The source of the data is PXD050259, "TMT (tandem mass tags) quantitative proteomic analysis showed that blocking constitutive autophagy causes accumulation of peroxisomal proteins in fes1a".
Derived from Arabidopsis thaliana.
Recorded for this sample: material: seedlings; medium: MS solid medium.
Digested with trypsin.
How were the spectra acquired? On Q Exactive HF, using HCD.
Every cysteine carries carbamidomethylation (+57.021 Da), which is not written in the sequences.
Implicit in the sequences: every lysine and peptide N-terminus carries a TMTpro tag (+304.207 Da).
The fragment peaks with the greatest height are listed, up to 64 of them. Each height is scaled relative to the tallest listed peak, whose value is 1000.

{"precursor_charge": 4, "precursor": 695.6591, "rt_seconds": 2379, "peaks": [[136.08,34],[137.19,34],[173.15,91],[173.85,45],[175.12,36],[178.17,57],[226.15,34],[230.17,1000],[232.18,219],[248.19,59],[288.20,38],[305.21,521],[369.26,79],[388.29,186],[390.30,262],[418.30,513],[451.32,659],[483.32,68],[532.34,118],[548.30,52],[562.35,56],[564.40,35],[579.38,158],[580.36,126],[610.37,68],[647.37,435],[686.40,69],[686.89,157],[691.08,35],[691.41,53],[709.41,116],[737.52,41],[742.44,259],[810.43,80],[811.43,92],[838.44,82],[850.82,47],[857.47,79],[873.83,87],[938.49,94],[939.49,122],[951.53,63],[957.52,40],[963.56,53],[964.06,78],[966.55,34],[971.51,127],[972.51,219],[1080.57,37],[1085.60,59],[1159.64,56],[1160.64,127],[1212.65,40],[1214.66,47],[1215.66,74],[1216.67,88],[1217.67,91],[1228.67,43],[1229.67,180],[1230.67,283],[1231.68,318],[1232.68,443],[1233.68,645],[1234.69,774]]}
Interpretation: KVETSNKELEEEK (high)
Formula: C97[13C]28H211N21[15N]8O39 | Theoretical neutral mass: 2778.6121 Da | Explained intensity: 19% | Cleavages seen: 8 of 12 | Measured neutral mass: 2778.607 Da | Order not shown by the fragments: V2-E3, T4-K7
Labelled peaks: 305.21 -> whole tag, 369.26 -> b1²⁺, 451.32 -> y1, 483.32 -> b3²⁺, 562.35 -> y2-H2O, 580.36 -> y2, 610.37 -> b8³⁺, 691.08 -> b10³⁺, 691.41 -> parent-NH3⁴⁺, 709.41 -> y3, 737.52 -> b1, 838.44 -> y4, 951.53 -> y5, 1080.57 -> y6